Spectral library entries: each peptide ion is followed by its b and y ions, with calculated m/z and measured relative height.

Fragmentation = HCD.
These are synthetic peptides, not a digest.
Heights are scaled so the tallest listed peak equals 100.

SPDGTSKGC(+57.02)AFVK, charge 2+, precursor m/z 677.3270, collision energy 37
147.113 = 100 = y1
185.092 = 65 = b2
246.181 = 56 = y2
300.119 = 44 = b3
393.250 = 19 = y3
458.188 = 17 = b5
464.287 = 10 = y4
481.206 = 10 = b10++
527.771 = 29 = y10++
585.285 = 22 = y11++
624.317 = 13 = y5
633.811 = 39 = y12++
673.315 = 17 = b7
681.339 = 74 = y6
809.434 = 16 = y7
896.466 = 50 = y8
961.404 = 42 = b10
1054.535 = 35 = y10
1108.473 = 20 = b11
1169.562 = 42 = y11

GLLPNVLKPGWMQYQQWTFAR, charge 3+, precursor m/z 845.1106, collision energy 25
171.113 = 20 = b2
175.119 = 4 = y1
284.197 = 20 = b3
393.224 = 6 = y3
494.272 = 10 = y4
594.361 = 8 = b6
680.352 = 14 = y5
808.410 = 18 = y6
849.896 = 29 = y13++
913.943 = 10 = y14++
936.469 = 18 = y7
970.485 = 25 = y15++
1020.020 = 12 = y16++
1020.530 = 16 = b17++
1077.041 = 13 = y17++
1099.532 = 14 = y8
1125.568 = 100 = y18++
1698.785 = 8 = y13

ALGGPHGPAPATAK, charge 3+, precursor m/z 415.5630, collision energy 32
147.113 = 54 = y1
185.128 = 21 = b2
218.150 = 32 = y2
319.198 = 15 = y3
425.233 = 14 = y9++
487.287 = 32 = y5
502.270 = 7 = y11++
530.780 = 100 = y12++
587.322 = 9 = y13++
655.377 = 25 = y7
712.399 = 59 = y8
849.458 = 18 = y9

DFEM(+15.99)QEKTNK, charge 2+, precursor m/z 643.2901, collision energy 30
147.113 = 100 = y1
261.156 = 44 = y2
263.103 = 91 = b2
362.203 = 76 = y3
392.145 = 63 = b3
447.721 = 15 = y7++
490.298 = 71 = y4
512.242 = 82 = y8++
585.777 = 93 = y9++
619.341 = 56 = y5
747.400 = 28 = y6
894.435 = 29 = y7
1023.478 = 20 = y8

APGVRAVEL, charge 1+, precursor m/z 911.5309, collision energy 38
169.097 = 42 = b2
226.119 = 65 = b3
325.187 = 50 = b4
481.288 = 100 = b5
552.325 = 25 = b6
587.351 = 13 = y5
651.394 = 26 = b7
743.441 = 22 = y7
780.436 = 98 = b8
840.494 = 18 = y8

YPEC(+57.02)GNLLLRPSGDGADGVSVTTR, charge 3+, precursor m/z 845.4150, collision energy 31
175.119 = 10 = y1
261.123 = 31 = b2
276.167 = 2 = y2
377.214 = 4 = y3
390.166 = 22 = b3
476.283 = 3 = y4
550.197 = 7 = b4
563.315 = 15 = y5
607.218 = 2 = b5
608.811 = 10 = b10++
659.815 = 10 = y14++
662.383 = 3 = y6
719.405 = 52 = y7
721.261 = 3 = b6
729.364 = 4 = b13++
737.866 = 31 = y15++
786.877 = 8 = b14++
794.408 = 39 = y16++
815.388 = 2 = b15++
834.432 = 11 = y8
850.950 = 52 = y17++
905.469 = 2 = y9
907.492 = 26 = y18++
947.429 = 3 = b8
962.490 = 33 = y10
964.513 = 19 = y19++
993.024 = 66 = y20++
1060.513 = 2 = b9
1073.039 = 100 = y21++
1077.517 = 2 = y11
1079.515 = 1 = b21++
1130.039 = 4 = b22++
1134.539 = 3 = y12
1137.561 = 86 = y22++
1186.087 = 23 = y23++
1216.614 = 2 = b10
1221.571 = 3 = y13
1318.623 = 18 = y14

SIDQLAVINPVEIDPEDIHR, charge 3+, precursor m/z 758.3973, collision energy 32
175.119 = 14 = y1
201.123 = 33 = b2
312.178 = 6 = y2
316.150 = 11 = b3
383.696 = 17 = y6++
425.262 = 14 = y3
441.209 = 6 = y7++
444.209 = 13 = b4
540.289 = 11 = y4
557.293 = 10 = b5
562.273 = 2 = y9++
628.330 = 5 = b6
660.333 = 28 = y11++
669.331 = 6 = y5
717.355 = 10 = y12++
727.398 = 11 = b7
766.384 = 100 = y6
773.897 = 4 = y13++
840.483 = 5 = b8
858.949 = 4 = y15++
881.411 = 28 = y7
954.525 = 5 = b9
994.495 = 22 = y8
1123.538 = 33 = y9
1222.606 = 7 = y10
1319.659 = 31 = y11
1433.702 = 11 = y12
1546.786 = 3 = y13

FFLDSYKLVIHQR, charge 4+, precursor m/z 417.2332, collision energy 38
175.119 = 39 = y1
220.622 = 18 = y3++
277.164 = 6 = y4++
295.144 = 7 = b2
303.178 = 31 = y2
326.698 = 4 = y5++
381.893 = 2 = y9+++
383.240 = 3 = y6++
440.236 = 69 = y3
447.288 = 15 = y7++
528.819 = 2 = y8++
553.320 = 79 = y4
572.335 = 4 = y9++
629.849 = 8 = y10++
652.389 = 93 = y5
686.391 = 4 = y11++
765.473 = 100 = y6
893.568 = 25 = y7
1056.631 = 4 = y8

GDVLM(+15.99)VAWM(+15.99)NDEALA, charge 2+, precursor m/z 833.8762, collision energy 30
203.139 = 100 = y2
272.124 = 65 = b3
274.176 = 6 = y3
385.208 = 26 = b4
532.244 = 64 = b5
631.312 = 79 = b6
702.349 = 60 = b7
779.324 = 5 = y7
888.428 = 35 = b8
965.403 = 9 = y8
1035.464 = 20 = b9
1149.507 = 4 = b10
1264.534 = 9 = b11
1393.576 = 13 = b12
1464.613 = 19 = b13

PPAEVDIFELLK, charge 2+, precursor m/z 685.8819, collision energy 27
147.113 = 26 = y1
195.113 = 4 = b2
260.197 = 23 = y2
266.150 = 5 = b3
373.281 = 14 = y3
395.193 = 11 = b4
494.261 = 9 = b5
609.288 = 14 = b6
637.356 = 100 = y11++
649.392 = 6 = y5
722.372 = 9 = b7
762.476 = 9 = y6
869.440 = 7 = b8
877.503 = 8 = y7
976.571 = 7 = y8
998.483 = 33 = b9
1105.614 = 7 = y9
1111.567 = 28 = b10
1176.651 = 12 = y10
1224.651 = 13 = b11
1273.704 = 23 = y11

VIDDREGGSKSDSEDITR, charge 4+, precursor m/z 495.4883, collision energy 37
175.119 = 45 = y1
213.160 = 12 = b2
276.167 = 23 = y2
360.680 = 4 = y6++
389.251 = 58 = y3
504.278 = 49 = y4
512.913 = 12 = y14+++
551.255 = 30 = y15+++
589.598 = 52 = y16+++
626.294 = 9 = y12++
627.292 = 26 = y17+++
633.320 = 34 = y5
690.815 = 5 = y13++
720.352 = 80 = y6
835.379 = 63 = y7
883.893 = 10 = y16++
922.411 = 100 = y8

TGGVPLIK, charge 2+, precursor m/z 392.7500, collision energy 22
147.113 = 16 = y1
159.076 = 59 = b2
216.098 = 27 = b3
235.670 = 3 = y4++
260.197 = 9 = y2
285.205 = 1 = y5++
313.715 = 1 = y6++
315.166 = 18 = b4
342.226 = 4 = y7++
373.281 = 2 = y3
412.219 = 1 = b5
470.334 = 100 = y4
525.303 = 4 = b6
569.402 = 8 = y5
626.424 = 83 = y6
638.387 = 3 = b7
683.445 = 89 = y7

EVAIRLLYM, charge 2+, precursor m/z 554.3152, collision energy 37
150.058 = 37 = y1
229.118 = 12 = b2
300.155 = 4 = b3
313.122 = 29 = y2
569.341 = 12 = b5
682.425 = 14 = b6
695.391 = 20 = y5
795.509 = 25 = b7
808.475 = 21 = y6
879.512 = 100 = y7
958.572 = 7 = b8
978.581 = 3 = y8